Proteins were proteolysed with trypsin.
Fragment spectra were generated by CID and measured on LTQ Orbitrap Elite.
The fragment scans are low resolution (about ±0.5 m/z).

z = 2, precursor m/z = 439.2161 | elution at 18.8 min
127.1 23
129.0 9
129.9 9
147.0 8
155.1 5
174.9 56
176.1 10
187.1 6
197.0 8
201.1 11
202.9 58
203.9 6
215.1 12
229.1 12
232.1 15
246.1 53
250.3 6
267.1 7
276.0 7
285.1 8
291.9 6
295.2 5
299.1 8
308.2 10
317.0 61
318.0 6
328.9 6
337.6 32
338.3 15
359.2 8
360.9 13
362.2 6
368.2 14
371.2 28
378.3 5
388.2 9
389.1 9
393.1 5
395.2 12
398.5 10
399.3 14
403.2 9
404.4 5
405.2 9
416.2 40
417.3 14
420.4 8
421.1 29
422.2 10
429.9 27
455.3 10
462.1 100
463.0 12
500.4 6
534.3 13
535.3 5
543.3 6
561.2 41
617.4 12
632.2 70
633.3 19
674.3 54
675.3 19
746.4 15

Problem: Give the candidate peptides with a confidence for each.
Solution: MNAVTEGR - firm

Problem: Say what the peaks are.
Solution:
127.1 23 ?
129.0 9 ?
129.9 9 ?
147.0 8 ?
155.1 5 ?
174.9 56 y1
176.1 10 ?
187.1 6 ?
197.0 8 ?
201.1 11 ?
202.9 58 ?
203.9 6 ?
215.1 12 y2-NH3
229.1 12 ?
232.1 15 y2
246.1 53 b2
250.3 6 ?
267.1 7 ?
276.0 7 ?
285.1 8 ?
291.9 6 ?
295.2 5 ?
299.1 8 b3-H2O
308.2 10 ?
317.0 61 b3
318.0 6 ?
328.9 6 ?
337.6 32 ?
338.3 15 ?
359.2 8 ?
360.9 13 ?
362.2 6 ?
368.2 14 ?
371.2 28 ?
378.3 5 ?
388.2 9 ?
389.1 9 ?
393.1 5 ?
395.2 12 ?
398.5 10 ?
399.3 14 ?
403.2 9 ?
404.4 5 ?
405.2 9 ?
416.2 40 b4
417.3 14 b4 isotope
420.4 8 ?
421.1 29 ?
422.2 10 ?
429.9 27 ?
455.3 10 ?
462.1 100 y4
463.0 12 y4 isotope
500.4 6 ?
534.3 13 ?
535.3 5 ?
543.3 6 y5-H2O
561.2 41 y5
617.4 12 ?
632.2 70 y6
633.3 19 y6 isotope
674.3 54 ?
675.3 19 ?
746.4 15 y7

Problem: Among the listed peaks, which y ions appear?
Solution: y1, y2, y4, y5, y6 and y7.

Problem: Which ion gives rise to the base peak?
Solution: The ion observed at m/z 462.1 is y4. It represents the last 4 residues (TEGR), charge 1+.

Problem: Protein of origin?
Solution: Oligopeptide transport ATP-binding protein OppF (oppF, P77737), residues 1 to 8.